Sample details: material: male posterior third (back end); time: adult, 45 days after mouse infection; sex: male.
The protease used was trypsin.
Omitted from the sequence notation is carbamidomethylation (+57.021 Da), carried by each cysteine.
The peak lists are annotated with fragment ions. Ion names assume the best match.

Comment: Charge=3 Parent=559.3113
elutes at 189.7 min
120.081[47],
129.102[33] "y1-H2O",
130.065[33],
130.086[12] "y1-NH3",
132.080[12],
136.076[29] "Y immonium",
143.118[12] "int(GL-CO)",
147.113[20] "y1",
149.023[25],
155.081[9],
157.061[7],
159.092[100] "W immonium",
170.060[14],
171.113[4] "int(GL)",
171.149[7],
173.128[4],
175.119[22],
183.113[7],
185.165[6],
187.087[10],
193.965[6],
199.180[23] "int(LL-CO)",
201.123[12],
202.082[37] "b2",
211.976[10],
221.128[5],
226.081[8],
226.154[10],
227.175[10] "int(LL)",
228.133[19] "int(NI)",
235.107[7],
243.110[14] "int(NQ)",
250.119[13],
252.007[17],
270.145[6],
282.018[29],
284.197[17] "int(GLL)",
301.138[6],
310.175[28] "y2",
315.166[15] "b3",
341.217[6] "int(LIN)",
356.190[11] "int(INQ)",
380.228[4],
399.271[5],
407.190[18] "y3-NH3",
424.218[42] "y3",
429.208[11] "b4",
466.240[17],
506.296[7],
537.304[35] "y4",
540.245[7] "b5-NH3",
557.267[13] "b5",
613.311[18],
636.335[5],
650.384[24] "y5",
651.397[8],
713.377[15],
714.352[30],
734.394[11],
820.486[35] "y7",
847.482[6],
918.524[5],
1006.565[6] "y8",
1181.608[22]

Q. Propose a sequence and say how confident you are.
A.
1) SNINQLWGLLINYK: 0.99

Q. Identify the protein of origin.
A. EF-hand domain-containing protein (A0A5K4FCA5), residues 179 to 192; it is shared, with other genes numbering 1.

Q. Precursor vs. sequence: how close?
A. The calculated m/z equals 559.3104; accordingly, the error equals +1.6 ppm.

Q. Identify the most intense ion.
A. m/z 159.092 = W immonium; the immonium ion of tryptophan.